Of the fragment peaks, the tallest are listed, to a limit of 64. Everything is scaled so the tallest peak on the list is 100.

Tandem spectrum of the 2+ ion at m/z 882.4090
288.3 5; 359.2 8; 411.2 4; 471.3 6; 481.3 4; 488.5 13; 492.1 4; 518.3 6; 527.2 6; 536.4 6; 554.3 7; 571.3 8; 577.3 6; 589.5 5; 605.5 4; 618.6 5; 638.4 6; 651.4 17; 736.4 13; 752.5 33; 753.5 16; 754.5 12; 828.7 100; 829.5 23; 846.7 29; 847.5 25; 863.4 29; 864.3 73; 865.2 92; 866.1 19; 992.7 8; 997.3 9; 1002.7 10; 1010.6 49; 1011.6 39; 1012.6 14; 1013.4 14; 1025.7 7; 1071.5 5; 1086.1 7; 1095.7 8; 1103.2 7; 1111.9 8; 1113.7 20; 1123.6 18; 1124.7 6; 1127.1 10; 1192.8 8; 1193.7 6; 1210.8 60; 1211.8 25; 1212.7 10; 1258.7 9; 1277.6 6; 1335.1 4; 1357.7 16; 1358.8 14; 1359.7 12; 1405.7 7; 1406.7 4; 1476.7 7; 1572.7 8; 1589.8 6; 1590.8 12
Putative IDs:
1) DGSFFSLEETYEALR [confident, 99%]
Calculated monoisotopic mass: 1762.8050 Da
Precursor error: -0.9 ppm
Bond coverage: 10 of 14
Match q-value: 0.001
Neutral mass: 1762.803 Da
Stretches of unproven order: D1-F4
Peak annotations:
y10: 1210.8
y8: 1010.6
y8 13C: 1011.6
y6: 752.5
y10 13C: 1211.8
b10: 1113.7
y9: 1123.6
y5: 651.4
y6 13C: 753.5
y11: 1357.7
y11 13C: 1358.8
b9: 1012.6
b7-H2O: 736.4
y4: 488.5
b7: 754.5
b11-H2O: 1258.7
y3: 359.2
y10-H2O: 1192.8
y8-H2O: 992.7
b10-H2O: 1095.7
b13: 1476.7
b12: 1405.7
b5: 554.3
y9 13C: 1124.7
b14: 1589.8
y4-NH3: 471.3
b5-H2O: 536.4
y2: 288.3
b12 13C: 1406.7

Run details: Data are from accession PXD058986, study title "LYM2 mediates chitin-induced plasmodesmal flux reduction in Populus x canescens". Organism(s): Populus tremula x Populus alba. Recorded for this sample: strain: INRA 717-1B4; material: leaf; extract: chitin bead affinity pull-down, SDS-PAGE gel slice in-gel tryptic digest. Digestion was done with trypsin. Instrument | LTQ Orbitrap Velos. The fragment scans are low resolution (about ±0.5 m/z).